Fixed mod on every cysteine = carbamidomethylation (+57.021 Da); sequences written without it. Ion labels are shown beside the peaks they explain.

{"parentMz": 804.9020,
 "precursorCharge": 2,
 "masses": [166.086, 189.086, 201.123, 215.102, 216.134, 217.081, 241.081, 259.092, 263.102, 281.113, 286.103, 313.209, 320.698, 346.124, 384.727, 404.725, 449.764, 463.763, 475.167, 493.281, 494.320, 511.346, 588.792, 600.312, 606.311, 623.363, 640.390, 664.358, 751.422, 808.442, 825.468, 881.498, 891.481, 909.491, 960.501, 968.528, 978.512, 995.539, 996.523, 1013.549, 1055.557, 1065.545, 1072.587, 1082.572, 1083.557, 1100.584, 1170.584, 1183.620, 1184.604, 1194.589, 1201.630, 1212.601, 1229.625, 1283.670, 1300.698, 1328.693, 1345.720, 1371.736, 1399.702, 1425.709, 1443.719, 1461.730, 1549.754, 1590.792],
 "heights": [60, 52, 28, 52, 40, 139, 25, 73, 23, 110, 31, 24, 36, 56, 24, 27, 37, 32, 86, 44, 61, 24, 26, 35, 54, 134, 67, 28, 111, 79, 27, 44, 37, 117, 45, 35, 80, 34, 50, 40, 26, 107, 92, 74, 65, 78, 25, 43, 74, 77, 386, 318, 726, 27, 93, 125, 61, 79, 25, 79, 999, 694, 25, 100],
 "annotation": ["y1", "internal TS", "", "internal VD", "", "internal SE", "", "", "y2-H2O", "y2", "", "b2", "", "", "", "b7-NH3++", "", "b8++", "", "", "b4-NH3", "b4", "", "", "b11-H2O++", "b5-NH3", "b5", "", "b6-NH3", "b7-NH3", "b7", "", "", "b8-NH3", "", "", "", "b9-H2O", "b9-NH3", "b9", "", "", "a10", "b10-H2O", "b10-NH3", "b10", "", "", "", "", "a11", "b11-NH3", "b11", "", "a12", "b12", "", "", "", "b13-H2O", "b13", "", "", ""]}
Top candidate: RRVVEQGTSSEVDF
Probability: 0.99
Alternative assignments: nothing close
PTMs: none
Error: -0.6 ppm
Matched intensity: 67%
Bond coverage: 10 of 13
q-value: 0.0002
From protein: Translocon-associated protein subunit alpha (trap-1, Q95XT5)
Location: 213-226
Observed mass: 1607.789 Da
Cleavage: one end was not made by the enzyme

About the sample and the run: The sample derives from Caenorhabditis elegans. Experimental condition: strain: syp-4::ha(ie29); gfp::cosa-1(meIs8); genotype: HA-tagged SYP-4, GFP-tagged COSA-1; material: meiotic nuclei from germline; time: young adult (48 hours after L1); medium: peptone-enriched nematode growth medium with E. coli OP50; treatment: bait: anti-HA antibody (SYP-4::HA); extract: anti-HA immunoprecipitation, in-gel digestion. Enzymatic digestion was performed using chymotrypsin.